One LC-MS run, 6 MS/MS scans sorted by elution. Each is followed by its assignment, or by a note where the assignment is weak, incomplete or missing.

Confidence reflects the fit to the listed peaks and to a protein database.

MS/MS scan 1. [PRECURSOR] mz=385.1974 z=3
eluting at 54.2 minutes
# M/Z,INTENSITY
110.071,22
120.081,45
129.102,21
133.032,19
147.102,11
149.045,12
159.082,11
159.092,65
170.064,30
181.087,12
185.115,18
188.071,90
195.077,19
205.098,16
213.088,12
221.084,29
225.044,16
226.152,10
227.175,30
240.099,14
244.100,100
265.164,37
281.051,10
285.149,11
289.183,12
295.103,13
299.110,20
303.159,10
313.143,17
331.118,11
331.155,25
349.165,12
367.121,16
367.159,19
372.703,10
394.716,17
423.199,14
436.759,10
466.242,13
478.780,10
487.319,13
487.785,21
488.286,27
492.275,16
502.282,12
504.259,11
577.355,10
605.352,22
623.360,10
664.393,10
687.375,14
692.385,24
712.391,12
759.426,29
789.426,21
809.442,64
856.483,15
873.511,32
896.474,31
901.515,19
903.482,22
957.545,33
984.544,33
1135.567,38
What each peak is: 205.10 y1 +W | 712.39 y5 | 809.44 y6 +P | 896.47 y7 +S | 504.26 y8-H2O++ | 240.10 b2-H2O | 466.24 b8-H2O++ | 110.07 immonium H | 159.09 immonium W
Possible peptides: {"QESPLRTHW": 0.90}
Modified residues: none | Organism: Homo sapiens

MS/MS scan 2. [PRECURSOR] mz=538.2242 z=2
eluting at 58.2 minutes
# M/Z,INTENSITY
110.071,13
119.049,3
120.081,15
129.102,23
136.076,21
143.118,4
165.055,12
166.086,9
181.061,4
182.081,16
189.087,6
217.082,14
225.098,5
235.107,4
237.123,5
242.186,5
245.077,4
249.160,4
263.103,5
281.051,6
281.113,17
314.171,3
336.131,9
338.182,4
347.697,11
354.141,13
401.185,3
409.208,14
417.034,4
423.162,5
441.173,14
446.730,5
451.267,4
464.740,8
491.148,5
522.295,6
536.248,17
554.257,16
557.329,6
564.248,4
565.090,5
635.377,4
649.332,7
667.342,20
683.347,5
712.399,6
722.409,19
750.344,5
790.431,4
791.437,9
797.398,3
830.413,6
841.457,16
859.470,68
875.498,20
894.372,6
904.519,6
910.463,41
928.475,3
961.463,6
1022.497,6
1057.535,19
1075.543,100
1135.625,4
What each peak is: 182.08 y1 +Y | 401.19 b4 | 564.25 b5 +Y | 894.37 b8 +NTD | 136.08 immonium Y
Possible peptides: {"MPTAYNTDY": 0.40}
Apparently also in the isolation window: SEHSIIKDF, 2+, precursor 538.27. Ions: 166.09 y1 | 217.08 b2 | 281.11 y2 | 354.14 b3 | 409.21 y3 | 441.17 b4 | 522.30 y4 | 554.26 b5 | 635.38 y5 | 667.34 b6 | 722.41 y6 | 859.47 y7 | 910.46 b8

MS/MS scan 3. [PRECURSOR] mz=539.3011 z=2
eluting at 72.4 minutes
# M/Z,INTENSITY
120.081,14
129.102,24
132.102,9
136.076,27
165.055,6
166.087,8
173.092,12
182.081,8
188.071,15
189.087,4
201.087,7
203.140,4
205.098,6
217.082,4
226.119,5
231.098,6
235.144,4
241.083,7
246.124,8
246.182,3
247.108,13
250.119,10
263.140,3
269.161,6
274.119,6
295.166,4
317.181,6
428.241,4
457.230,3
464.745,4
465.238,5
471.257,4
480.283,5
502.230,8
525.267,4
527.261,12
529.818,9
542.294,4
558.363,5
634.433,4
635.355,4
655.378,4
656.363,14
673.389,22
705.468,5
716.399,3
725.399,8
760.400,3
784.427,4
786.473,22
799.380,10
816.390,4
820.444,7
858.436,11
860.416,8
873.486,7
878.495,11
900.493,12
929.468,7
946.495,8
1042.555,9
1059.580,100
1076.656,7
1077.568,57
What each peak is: 132.10 y1 +L | 203.14 y2 +A | 317.18 y3 +N | 558.36 y5 +KL | 673.39 y6 +D | 786.47 y7 +I | 946.50 b8 | 655.38 y6-H2O | 656.36 y6-NH3 | 274.12 b2-H2O | 502.23 b4-H2O | 858.44 b7-NH3 | 929.47 b8-NH3 | 464.75 b8-H2O++ | 465.24 b8-NH3++ | 471.26 int DKLN | 136.08 immonium Y
Possible peptides: {"QYIDKLNAL": 0.98}
Modified residues: none | Organism: Homo sapiens

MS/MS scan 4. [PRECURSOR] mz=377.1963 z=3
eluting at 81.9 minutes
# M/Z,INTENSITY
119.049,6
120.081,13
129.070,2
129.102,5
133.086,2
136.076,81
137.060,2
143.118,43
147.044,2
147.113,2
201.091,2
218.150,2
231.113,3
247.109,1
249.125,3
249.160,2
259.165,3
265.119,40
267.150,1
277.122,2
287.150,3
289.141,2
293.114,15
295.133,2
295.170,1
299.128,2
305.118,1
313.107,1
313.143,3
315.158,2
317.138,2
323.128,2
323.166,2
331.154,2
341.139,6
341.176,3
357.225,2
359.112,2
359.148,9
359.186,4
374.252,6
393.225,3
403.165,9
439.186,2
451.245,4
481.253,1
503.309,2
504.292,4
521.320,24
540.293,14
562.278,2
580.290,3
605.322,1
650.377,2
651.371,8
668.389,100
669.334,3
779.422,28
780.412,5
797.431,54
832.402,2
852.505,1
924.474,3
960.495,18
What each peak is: no assignments
Possible peptides: no confident match

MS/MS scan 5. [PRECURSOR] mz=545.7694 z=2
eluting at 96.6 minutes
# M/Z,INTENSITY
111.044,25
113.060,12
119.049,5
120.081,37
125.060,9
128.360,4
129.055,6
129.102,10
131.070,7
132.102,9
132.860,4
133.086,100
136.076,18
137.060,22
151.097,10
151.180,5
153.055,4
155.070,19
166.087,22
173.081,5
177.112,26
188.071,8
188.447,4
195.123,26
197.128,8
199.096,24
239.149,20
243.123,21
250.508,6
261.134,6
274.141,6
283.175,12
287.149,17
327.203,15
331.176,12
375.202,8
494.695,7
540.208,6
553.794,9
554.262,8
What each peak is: no assignments
Possible peptides: no reliable match

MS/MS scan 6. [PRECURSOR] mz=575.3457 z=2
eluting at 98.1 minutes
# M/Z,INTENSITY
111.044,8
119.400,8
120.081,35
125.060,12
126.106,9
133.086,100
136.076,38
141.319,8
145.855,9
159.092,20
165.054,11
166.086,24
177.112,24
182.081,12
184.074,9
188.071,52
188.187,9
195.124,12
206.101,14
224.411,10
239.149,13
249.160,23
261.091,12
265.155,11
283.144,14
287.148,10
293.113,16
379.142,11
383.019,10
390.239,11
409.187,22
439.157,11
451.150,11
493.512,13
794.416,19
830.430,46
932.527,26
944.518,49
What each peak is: no assignments
Possible peptides: no peptide assigned

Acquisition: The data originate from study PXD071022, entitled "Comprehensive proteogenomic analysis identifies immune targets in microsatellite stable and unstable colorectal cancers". Source species: Homo sapiens. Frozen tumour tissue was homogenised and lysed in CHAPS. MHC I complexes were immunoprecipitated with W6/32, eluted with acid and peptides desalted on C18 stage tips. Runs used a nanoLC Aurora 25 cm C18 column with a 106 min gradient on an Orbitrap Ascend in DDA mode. The sample: material: primary tumor tissue (sigmoid colon); clinical group: colon adenocarcinoma; extract: HLA class I peptides (W6/32 immunoprecipitation). Enzyme field: none; sample not digested. The instrument used was Orbitrap Ascend.